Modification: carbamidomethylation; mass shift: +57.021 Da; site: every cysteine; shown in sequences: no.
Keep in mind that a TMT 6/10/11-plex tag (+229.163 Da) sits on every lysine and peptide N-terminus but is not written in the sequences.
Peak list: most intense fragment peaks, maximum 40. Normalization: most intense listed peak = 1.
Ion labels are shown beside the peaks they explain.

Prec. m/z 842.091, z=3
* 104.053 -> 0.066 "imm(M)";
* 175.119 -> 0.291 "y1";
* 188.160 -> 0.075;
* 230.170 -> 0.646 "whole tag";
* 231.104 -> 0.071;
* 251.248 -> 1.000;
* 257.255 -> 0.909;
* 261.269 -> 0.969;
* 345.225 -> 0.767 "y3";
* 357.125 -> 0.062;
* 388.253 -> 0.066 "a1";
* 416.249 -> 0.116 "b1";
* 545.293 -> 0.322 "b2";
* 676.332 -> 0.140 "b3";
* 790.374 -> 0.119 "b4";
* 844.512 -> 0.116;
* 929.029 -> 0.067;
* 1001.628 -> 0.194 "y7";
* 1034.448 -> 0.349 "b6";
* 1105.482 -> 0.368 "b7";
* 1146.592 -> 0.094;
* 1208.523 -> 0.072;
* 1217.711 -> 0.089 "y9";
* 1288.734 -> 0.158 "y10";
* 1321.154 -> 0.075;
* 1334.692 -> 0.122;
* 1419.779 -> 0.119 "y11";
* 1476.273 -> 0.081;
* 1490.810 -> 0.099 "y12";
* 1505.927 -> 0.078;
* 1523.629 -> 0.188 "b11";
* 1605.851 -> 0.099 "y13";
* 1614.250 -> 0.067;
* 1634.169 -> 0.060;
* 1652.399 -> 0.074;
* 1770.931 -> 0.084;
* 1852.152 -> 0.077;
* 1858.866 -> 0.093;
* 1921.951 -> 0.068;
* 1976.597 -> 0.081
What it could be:
- WEMNEDAMATDKLADGIR (secure, 99%)
Modified residues: only the fixed ones
Elemental formula: C102[13C]8H176N26[15N]2O35S2
Theoretical neutral mass: 2523.2503 Da
Protein's organism: Mytilus galloprovincialis
Precursor neutral mass: 2523.251 Da
Residues the ladder does not order: T10-D11, K12-D15, G16-I17

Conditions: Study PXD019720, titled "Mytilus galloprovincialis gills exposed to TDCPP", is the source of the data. Derived from Mytilus galloprovincialis. Recorded for this sample: run type: fraction series; material: gills; mixed conditions: control, solvent control (acetone) and TDCPP 10 µg/L at 7 and 28 days; extract: high pH reversed-phase peptide fraction; fraction: fraction 4. The peptides come from proteins digested with trypsin. Acquired on LTQ Orbitrap Elite.